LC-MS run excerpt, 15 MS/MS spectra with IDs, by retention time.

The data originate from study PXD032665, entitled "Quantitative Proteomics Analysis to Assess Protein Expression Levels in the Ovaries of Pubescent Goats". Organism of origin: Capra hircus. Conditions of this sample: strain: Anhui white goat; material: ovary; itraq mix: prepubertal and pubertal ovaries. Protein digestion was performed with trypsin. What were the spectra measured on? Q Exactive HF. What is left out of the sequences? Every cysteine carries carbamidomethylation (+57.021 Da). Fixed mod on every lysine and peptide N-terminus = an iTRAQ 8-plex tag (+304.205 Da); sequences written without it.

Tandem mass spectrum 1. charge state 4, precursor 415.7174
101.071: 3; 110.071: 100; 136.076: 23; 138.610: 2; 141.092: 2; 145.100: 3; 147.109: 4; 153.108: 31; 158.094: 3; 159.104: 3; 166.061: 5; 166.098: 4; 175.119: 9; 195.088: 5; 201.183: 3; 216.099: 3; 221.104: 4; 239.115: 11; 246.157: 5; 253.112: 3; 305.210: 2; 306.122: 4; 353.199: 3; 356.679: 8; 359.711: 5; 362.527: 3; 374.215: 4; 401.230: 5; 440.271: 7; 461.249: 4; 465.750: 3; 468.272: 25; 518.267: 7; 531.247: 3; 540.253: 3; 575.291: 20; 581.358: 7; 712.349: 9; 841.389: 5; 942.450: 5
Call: YIHTEHGGSQAR [firm, 99%]
Precursor error: -1.6 ppm
Precursor neutral mass: 1658.840 Da
What each peak is: [(101.07, "Imm-Q"), (110.07, "Imm-H"), (136.08, "Imm-Y"), (158.09, "y1-NH3"), (175.12, "y1"), (195.09, "internal HG"), (216.10, "internal SQ"), (221.10, "internal HT-H2O"), (239.12, "internal HT"), (246.16, "y2"), (356.68, "y7²⁺"), (359.71, "b3²⁺"), (362.53, "b6³⁺"), (374.22, "y3"), (401.23, "b4-H2O²⁺"), (461.25, "y4"), (465.75, "b5-H2O²⁺"), (468.27, "b1"), (518.27, "y5"), (531.25, "y10-H2O²⁺"), (540.25, "y10²⁺"), (575.29, "y6"), (581.36, "b2"), (712.35, "y7"), (841.39, "y8"), (942.45, "y9")]

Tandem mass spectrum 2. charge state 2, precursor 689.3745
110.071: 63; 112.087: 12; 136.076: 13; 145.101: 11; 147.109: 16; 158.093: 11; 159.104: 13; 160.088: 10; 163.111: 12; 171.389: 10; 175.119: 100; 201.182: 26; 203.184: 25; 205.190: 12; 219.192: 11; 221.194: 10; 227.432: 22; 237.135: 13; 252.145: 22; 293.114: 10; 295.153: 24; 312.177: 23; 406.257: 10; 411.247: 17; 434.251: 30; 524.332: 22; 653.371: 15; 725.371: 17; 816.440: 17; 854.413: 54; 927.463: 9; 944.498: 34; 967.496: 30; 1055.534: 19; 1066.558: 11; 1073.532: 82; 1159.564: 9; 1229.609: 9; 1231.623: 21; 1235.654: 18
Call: EQYELVHR [firm, 99%]
Precursor error: -0.8 ppm
Protein: protein-tyrosine-phosphatase (PTPN12, A0A452EJU2)
Taxon: Capra hircus
Precursor neutral mass: 1376.734 Da
What each peak is: [(110.07, "Imm-H"), (112.09, "Imm-R-NH3"), (136.08, "Imm-Y"), (158.09, "y1-NH3"), (175.12, "y1"), (237.14, "internal VH"), (293.11, "internal YE"), (295.15, "y2-NH3"), (312.18, "y2"), (406.26, "a1"), (411.25, "y3"), (434.25, "b1"), (524.33, "y4"), (653.37, "y5"), (725.37, "b3"), (816.44, "y6"), (854.41, "b4"), (927.46, "y7-NH3"), (944.50, "y7"), (967.50, "b5"), (1066.56, "b6")]

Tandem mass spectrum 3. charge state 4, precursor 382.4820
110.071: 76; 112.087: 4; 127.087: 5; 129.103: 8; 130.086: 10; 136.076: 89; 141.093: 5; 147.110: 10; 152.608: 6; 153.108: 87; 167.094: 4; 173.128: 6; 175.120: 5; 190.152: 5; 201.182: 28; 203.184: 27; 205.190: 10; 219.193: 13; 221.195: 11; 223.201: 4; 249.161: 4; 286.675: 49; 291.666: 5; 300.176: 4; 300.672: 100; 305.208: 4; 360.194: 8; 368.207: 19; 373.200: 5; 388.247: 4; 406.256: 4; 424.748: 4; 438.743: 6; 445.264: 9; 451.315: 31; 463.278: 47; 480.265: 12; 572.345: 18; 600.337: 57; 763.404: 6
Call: TGHYLTVK [firm, 99%]
Precursor error: -5.8 ppm
Precursor neutral mass: 1525.899 Da
What each peak is: [(110.07, "Imm-H"), (136.08, "Imm-Y"), (291.67, "b3-H2O²⁺"), (300.67, "b3²⁺"), (305.21, "tag ion"), (373.20, "b4-H2O²⁺"), (406.26, "b1"), (438.74, "b5²⁺"), (445.26, "b2-H2O"), (451.32, "y1"), (463.28, "b2"), (480.27, "b6-H2O²⁺"), (572.35, "a3"), (600.34, "b3"), (763.40, "b4")]

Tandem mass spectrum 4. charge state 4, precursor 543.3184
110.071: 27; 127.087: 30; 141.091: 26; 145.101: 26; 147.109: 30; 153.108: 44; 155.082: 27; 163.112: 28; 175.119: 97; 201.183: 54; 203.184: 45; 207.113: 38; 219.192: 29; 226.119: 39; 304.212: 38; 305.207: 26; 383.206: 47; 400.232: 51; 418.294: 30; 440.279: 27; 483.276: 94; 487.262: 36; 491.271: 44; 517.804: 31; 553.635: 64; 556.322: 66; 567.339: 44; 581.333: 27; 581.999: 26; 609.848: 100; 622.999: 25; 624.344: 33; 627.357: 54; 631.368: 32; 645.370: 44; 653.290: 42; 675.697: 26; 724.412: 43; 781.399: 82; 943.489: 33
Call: HKDGSNLPILPSQR [good, 90%]
Precursor error: -1.6 ppm
Precursor neutral mass: 2169.244 Da
What each peak is: [(110.07, "Imm-H"), (175.12, "y1"), (487.26, "y4"), (567.34, "b5²⁺"), (624.34, "b6²⁺")]

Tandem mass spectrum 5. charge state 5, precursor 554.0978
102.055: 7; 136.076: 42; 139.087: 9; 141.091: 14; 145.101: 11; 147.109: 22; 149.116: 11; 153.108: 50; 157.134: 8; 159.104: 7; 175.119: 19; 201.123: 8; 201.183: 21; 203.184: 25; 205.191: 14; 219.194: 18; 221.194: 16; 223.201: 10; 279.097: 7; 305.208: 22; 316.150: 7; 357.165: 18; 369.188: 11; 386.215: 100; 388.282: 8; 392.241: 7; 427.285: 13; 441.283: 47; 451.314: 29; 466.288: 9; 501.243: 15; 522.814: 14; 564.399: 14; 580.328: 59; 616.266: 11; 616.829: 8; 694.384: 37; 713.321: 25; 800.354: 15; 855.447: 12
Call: SGKYDLDFKSPDDPNR [firm, 99%]
Precursor error: -8.2 ppm
Precursor neutral mass: 2765.453 Da
What each peak is: [(136.08, "Imm-Y"), (175.12, "y1"), (279.10, "internal YD"), (357.17, "y6²⁺"), (369.19, "y3-NH3"), (386.22, "y3"), (392.24, "b1"), (441.28, "b3²⁺"), (501.24, "y4"), (522.81, "b4²⁺"), (580.33, "b5²⁺"), (616.27, "y5"), (616.83, "y8²⁺"), (694.38, "b7²⁺"), (713.32, "y6"), (800.35, "y7")]

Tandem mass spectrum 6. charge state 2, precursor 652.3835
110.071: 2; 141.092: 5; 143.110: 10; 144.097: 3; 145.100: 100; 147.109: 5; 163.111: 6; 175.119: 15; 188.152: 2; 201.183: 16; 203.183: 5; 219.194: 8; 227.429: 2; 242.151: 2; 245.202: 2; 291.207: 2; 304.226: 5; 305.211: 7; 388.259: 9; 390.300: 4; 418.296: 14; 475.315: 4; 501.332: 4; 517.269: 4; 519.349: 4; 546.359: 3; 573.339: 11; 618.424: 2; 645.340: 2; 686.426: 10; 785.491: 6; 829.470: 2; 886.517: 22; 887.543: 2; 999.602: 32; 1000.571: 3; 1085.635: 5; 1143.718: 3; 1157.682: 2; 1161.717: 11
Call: IGALQGAVDR [good, 90%]
Precursor error: -2.9 ppm
Precursor neutral mass: 1302.752 Da
What each peak is: [(175.12, "y1"), (305.21, "tag ion"), (390.30, "a1"), (418.30, "b1"), (475.32, "b2"), (517.27, "y5"), (546.36, "b3"), (645.34, "y6")]

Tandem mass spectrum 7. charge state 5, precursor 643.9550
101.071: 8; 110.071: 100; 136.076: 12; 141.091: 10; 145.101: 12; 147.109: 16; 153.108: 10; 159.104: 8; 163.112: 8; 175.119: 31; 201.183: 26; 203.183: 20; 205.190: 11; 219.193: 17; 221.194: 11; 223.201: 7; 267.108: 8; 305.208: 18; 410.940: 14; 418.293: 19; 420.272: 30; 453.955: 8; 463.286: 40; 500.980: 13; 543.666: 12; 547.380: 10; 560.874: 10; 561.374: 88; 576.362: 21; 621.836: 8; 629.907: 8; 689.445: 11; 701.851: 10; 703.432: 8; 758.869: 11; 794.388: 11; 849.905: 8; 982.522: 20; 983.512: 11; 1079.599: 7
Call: LTGIKHELQANCYEEVKDR [firm, 99%]
Precursor error: -4.7 ppm
Precursor neutral mass: 3214.739 Da
What each peak is: [(101.07, "Imm-Q"), (110.07, "Imm-H"), (136.08, "Imm-Y"), (175.12, "y1"), (267.11, "internal HE"), (418.29, "b1"), (420.27, "b6³⁺"), (463.29, "b7³⁺"), (500.98, "b8³⁺"), (543.67, "b9³⁺"), (561.37, "b5²⁺"), (576.36, "b3"), (621.84, "y7²⁺"), (629.91, "b6²⁺"), (689.45, "b4"), (701.85, "y8²⁺"), (758.87, "y9²⁺"), (794.39, "y10²⁺"), (849.91, "y11-NH3²⁺"), (1079.60, "y6")]

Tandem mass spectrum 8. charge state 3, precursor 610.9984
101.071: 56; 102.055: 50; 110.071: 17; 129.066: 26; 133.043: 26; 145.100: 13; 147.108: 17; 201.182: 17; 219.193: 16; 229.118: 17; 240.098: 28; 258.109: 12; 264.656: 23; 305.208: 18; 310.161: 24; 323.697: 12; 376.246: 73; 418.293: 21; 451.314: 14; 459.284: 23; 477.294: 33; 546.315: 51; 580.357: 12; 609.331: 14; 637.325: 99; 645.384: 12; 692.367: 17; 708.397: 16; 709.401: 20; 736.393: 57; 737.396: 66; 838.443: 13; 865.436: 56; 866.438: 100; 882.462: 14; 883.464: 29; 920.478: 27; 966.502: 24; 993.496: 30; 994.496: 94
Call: ICGGLDM(+15.99)LAEK [good, 90%]
Precursor error: -5.8 ppm
Precursor neutral mass: 1829.973 Da
What each peak is: [(102.06, "Imm-E"), (133.04, "Imm-C(cam)"), (305.21, "tag ion"), (418.29, "b1"), (451.31, "y1"), (580.36, "y2"), (692.37, "b4"), (920.48, "b6")]

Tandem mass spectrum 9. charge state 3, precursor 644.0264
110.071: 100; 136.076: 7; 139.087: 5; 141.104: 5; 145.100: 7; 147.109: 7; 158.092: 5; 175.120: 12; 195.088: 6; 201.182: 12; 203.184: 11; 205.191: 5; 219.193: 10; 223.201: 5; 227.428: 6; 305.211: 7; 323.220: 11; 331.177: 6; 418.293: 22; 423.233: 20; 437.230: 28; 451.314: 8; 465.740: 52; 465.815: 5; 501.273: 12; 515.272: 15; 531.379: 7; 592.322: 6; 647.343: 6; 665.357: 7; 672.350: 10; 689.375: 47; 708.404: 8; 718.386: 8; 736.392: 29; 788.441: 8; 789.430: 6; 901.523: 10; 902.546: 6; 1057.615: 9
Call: LCSAHGVLVPGGFGVR [firm, 99%]
Precursor error: +0.6 ppm
Precursor neutral mass: 1929.057 Da
What each peak is: [(110.07, "Imm-H"), (158.09, "y1-NH3"), (175.12, "y1"), (195.09, "internal HG"), (305.21, "tag ion"), (418.29, "b1"), (437.23, "b5²⁺"), (465.74, "b6²⁺"), (515.27, "b7²⁺"), (592.32, "y6"), (647.34, "b3-H2O"), (665.36, "b3"), (672.35, "y7-NH3"), (689.38, "y7"), (708.40, "a4"), (718.39, "b4-H2O"), (736.39, "b4"), (788.44, "y8"), (901.52, "y9"), (1057.62, "y11")]

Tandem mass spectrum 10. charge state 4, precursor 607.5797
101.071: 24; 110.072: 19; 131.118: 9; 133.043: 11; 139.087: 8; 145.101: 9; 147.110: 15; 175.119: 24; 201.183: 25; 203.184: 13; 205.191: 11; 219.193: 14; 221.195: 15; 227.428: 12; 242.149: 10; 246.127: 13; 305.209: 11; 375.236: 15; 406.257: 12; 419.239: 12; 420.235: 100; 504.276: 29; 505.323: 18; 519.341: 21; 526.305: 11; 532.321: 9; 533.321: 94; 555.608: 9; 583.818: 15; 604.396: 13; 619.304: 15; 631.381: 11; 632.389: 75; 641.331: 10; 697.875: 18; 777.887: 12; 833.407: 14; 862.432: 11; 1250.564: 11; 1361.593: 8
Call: DLVLQCLDDKDESIR [firm, 99%]
Precursor error: -1.6 ppm
Precursor neutral mass: 2426.290 Da
What each peak is: [(101.07, "Imm-Q"), (133.04, "Imm-C(cam)"), (175.12, "y1"), (242.15, "internal LQ"), (375.24, "y3"), (420.24, "b1"), (504.28, "y4"), (505.32, "a2"), (526.31, "y6²⁺"), (533.32, "b2"), (583.82, "y7²⁺"), (604.40, "a3"), (619.30, "y5"), (632.39, "b3"), (641.33, "y8²⁺"), (697.88, "y9²⁺"), (777.89, "y10²⁺"), (833.41, "y11-NH3²⁺")]

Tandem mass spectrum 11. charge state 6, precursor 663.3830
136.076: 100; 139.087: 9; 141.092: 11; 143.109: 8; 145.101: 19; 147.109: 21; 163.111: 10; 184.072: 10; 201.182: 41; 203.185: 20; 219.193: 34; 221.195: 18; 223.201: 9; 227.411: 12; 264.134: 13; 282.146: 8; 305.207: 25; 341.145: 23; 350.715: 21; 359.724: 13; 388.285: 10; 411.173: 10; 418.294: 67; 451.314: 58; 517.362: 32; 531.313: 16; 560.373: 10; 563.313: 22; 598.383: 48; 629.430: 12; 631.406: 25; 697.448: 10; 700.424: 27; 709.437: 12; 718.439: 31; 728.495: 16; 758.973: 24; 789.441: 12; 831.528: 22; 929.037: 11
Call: LVNSLYPDGSKPVKVPENPPSM(+15.99)VFK [good, 90%]
Precursor error: -2.1 ppm
Precursor neutral mass: 3974.254 Da
What each peak is: [(136.08, "Imm-Y"), (341.15, "internal PEN"), (418.29, "b1"), (451.31, "y1"), (517.36, "b2"), (531.31, "y7-CH4SO²⁺"), (563.31, "y7²⁺"), (598.38, "y2"), (629.43, "internal KPV"), (631.41, "b3"), (697.45, "y3"), (700.42, "b4-H2O"), (718.44, "b4"), (728.50, "internal PVKV"), (789.44, "internal PDGSK"), (831.53, "b5")]

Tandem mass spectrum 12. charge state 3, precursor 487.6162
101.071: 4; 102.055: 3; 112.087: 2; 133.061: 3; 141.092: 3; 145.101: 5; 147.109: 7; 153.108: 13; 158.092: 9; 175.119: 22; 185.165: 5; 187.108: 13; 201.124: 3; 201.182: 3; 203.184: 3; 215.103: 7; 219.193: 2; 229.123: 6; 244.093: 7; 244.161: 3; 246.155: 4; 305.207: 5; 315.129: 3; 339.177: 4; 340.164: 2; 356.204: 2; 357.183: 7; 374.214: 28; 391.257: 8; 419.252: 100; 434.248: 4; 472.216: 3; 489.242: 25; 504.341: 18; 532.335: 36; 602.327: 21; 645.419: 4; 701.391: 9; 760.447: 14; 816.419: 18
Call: NLLDVIDQAR [firm, 99%]
Precursor error: -2.3 ppm
Precursor neutral mass: 1459.827 Da
What each peak is: [(101.07, "Imm-Q"), (112.09, "Imm-R-NH3"), (158.09, "y1-NH3"), (175.12, "y1"), (187.11, "internal DV-CO"), (215.10, "internal DV"), (244.09, "internal DQ"), (246.16, "y2"), (315.13, "internal DQA"), (356.20, "y3-H2O"), (357.18, "y3-NH3"), (374.21, "y3"), (391.26, "a1"), (419.25, "b1"), (472.22, "y4-NH3"), (489.24, "y4"), (504.34, "a2"), (532.34, "b2"), (602.33, "y5"), (645.42, "b3"), (701.39, "y6"), (760.45, "b4"), (816.42, "y7")]

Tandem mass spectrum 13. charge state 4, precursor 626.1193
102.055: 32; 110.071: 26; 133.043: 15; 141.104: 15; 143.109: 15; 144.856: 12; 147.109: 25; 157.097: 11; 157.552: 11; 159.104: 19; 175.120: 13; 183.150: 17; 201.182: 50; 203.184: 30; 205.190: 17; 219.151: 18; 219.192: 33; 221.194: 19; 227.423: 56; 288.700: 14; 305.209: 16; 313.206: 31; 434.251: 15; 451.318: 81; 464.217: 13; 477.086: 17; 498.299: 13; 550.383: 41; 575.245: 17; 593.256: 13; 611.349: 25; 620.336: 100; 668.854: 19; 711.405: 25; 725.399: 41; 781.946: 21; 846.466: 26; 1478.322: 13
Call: EEDKEPIIELFVK [firm, 99%]
Precursor error: -3.0 ppm
Protein: Chloride intracellular channel protein (CLIC4, A0A452E998)
Taxon: Capra hircus
Precursor neutral mass: 2500.448 Da
What each peak is: [(102.06, "Imm-E"), (305.21, "tag ion"), (434.25, "b1"), (451.32, "y1"), (550.38, "y2"), (620.34, "b5²⁺"), (668.85, "b6²⁺"), (725.40, "b7²⁺"), (781.95, "b8²⁺"), (846.47, "b9²⁺")]

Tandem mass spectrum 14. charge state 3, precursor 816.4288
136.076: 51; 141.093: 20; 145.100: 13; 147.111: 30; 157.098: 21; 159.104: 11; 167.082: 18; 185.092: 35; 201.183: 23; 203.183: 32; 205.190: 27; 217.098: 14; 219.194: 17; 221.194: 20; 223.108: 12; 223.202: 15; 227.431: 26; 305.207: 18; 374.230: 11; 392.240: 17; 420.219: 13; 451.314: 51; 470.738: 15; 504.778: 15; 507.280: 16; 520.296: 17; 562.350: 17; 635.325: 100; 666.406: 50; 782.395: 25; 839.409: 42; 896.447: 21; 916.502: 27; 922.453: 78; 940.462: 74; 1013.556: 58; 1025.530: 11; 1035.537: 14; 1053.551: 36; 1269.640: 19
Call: SQDFGTLFSFPSYSQK [firm, 99%]
Precursor error: +0.6 ppm
Precursor neutral mass: 2446.265 Da
What each peak is: [(136.08, "Imm-Y"), (157.10, "internal PS-CO"), (167.08, "internal PS-H2O"), (185.09, "internal PS"), (392.24, "b1"), (451.31, "y1"), (507.28, "y6²⁺"), (520.30, "b2"), (562.35, "y2-NH3"), (635.33, "b3"), (666.41, "y3"), (782.40, "b4"), (839.41, "b5"), (916.50, "y5"), (922.45, "b6-H2O"), (940.46, "b6"), (1013.56, "y6"), (1035.54, "b7-H2O"), (1053.55, "b7"), (1269.64, "b9-H2O")]

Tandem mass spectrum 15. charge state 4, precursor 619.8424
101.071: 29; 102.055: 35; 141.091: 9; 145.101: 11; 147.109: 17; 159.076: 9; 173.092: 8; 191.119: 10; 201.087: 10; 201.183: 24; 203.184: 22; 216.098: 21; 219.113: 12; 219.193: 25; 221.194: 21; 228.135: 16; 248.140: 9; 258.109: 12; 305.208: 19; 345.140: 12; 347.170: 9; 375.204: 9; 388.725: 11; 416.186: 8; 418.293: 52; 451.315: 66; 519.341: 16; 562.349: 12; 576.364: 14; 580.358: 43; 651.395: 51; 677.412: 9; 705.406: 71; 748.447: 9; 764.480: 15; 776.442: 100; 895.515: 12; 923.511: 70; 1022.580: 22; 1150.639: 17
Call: ITGEAFVQFASQELAEK [firm, 99%]
Precursor error: -2.6 ppm
Precursor neutral mass: 2475.340 Da
What each peak is: [(101.07, "Imm-Q"), (102.06, "Imm-E"), (159.08, "internal TG"), (173.09, "internal EA-CO"), (191.12, "internal AF-CO"), (201.09, "internal EA"), (216.10, "internal SQ"), (219.11, "internal AF"), (228.14, "internal VQ"), (258.11, "internal QE"), (345.14, "internal SQE"), (347.17, "internal QFA"), (375.20, "internal FVQ"), (418.29, "b1"), (451.32, "y1"), (519.34, "b2"), (562.35, "y2-H2O"), (576.36, "b3"), (580.36, "y2"), (651.40, "y3"), (677.41, "a4"), (705.41, "b4"), (748.45, "a5"), (764.48, "y4"), (776.44, "b5"), (895.52, "a6"), (923.51, "b6"), (1022.58, "b7"), (1150.64, "b8")]